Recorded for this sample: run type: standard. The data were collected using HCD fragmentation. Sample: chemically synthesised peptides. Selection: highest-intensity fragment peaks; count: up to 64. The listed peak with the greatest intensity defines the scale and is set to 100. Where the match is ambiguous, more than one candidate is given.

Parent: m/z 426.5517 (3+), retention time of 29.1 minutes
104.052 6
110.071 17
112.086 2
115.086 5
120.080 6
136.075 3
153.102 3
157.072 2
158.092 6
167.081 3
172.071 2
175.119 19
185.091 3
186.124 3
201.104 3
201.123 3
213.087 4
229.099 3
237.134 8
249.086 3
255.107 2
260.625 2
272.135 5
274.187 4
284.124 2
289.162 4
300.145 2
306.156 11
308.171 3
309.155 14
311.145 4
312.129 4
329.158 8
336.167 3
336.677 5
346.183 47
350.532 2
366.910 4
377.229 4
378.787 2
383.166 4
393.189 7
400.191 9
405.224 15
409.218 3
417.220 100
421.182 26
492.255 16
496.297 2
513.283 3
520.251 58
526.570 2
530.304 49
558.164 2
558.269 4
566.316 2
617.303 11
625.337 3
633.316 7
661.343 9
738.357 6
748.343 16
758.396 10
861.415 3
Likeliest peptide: DPAHVPMLAGNR (very high, 99%)
Mods: none | Formula: C54H88N18O16S | Share of listed intensity explained: 83% | Precursor neutral mass: 1276.633 Da | Residues the ladder does not order: D1-P2
What each peak is:
m/z 104.052: immonium M
m/z 110.071: immonium H
m/z 112.086: immonium R-NH3
m/z 158.092: y1-NH3
m/z 172.071: int GN
m/z 175.119: y1
m/z 185.091: a2
m/z 201.104: int PM-CO
m/z 213.087: b2
m/z 229.099: int PM
m/z 237.134: int HV
m/z 272.135: y2-NH3
m/z 284.124: b3
m/z 289.162: y2
m/z 306.156: int PAH
m/z 308.171: int AHV
m/z 309.155: b6(2+)
m/z 329.158: y3-NH3
m/z 346.183: y3
m/z 393.189: a4
m/z 400.191: y4-NH3
m/z 405.224: int PAHV
m/z 417.220: y4
m/z 421.182: b4
m/z 492.255: a5
m/z 520.251: b5
m/z 530.304: y5
m/z 617.303: b6
m/z 633.316: int PAHVPM
m/z 661.343: y6
m/z 748.343: b7
m/z 758.396: y7